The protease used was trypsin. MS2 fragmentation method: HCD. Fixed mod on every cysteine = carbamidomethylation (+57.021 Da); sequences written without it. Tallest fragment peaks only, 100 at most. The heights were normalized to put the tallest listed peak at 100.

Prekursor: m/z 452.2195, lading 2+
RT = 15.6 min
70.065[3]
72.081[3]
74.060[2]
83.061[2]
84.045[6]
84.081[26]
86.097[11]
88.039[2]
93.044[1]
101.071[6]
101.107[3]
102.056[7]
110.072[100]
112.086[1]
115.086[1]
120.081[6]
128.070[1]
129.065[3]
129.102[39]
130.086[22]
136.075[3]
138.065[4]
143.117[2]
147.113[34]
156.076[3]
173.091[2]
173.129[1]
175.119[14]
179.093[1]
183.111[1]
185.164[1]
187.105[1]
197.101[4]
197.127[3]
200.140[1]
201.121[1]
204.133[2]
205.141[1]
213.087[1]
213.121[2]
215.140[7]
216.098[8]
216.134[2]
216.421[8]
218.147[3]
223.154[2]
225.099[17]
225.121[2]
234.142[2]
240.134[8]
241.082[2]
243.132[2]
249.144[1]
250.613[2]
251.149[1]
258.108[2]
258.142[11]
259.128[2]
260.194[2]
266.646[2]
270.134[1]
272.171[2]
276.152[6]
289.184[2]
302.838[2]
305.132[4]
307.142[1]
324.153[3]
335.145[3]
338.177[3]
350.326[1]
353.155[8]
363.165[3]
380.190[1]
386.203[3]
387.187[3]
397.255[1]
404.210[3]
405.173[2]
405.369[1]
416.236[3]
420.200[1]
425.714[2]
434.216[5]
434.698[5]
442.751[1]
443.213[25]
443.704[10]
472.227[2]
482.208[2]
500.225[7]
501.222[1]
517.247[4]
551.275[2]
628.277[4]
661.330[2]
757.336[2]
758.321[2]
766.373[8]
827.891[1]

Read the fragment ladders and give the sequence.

Neutral precursor mass: 902.424 Da, from m/z 452.2195 at charge 2+.

y ions in order from the C-terminus, measured from water plus a proton (19.018):
y1 147.113: +128.095 = K
y2 276.152: +129.039 = E
y3 404.210: +128.058 = Q
y4 551.275: +147.065 = F
y6 766.373: +215.098 = a mass that would fit N + T, or Q + S
Mass difference, last y ion to MH+: 137.06 = H

b ions, from the N-terminus, starting at a proton (1.007):
b2 225.099: +224.092 = a mass that would fit H + S
b3 353.155: +128.056 = Q
b4 500.225: +147.070 = F
b5 628.277: +128.052 = Q
b6 757.336: +129.059 = E
Taking water and the last b ion from MH+ leaves 128.09 = K

From b 225.099, y 766.373 and the neutral mass: 87.03 = S

Matched peptide: HSQFQEK. Calculated mass: 902.425 Da.

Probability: 0.99
Matched peaks:
m/z 84.05: imm. E-H2O
m/z 84.08: imm. K-NH3
m/z 101.07: imm. Q
m/z 101.11: imm. K
m/z 102.06: imm. E
m/z 110.07: imm. H
m/z 120.08: imm. F
m/z 129.10: y1-H2O
m/z 130.09: y1-NH3
m/z 147.11: y1
m/z 197.10: a2
m/z 216.10: int. SQ
m/z 225.10: b2
m/z 250.61: b4^2
m/z 258.11: int. QE
m/z 258.14: y2-H2O
m/z 259.13: y2-NH3
m/z 276.15: y2
m/z 335.15: b3-H2O
m/z 353.16: b3
m/z 363.17: int. SQF
m/z 386.20: y3-H2O
m/z 387.19: y3-NH3
m/z 404.21: y3
m/z 405.17: int. FQE
m/z 443.21: precursor-H2O^2
m/z 443.70: precursor-NH3^2
m/z 472.23: a4
m/z 482.21: b4-H2O
m/z 500.23: b4
m/z 551.28: y4
m/z 628.28: b5
m/z 661.33: y5-H2O
m/z 757.34: b6
m/z 766.37: y6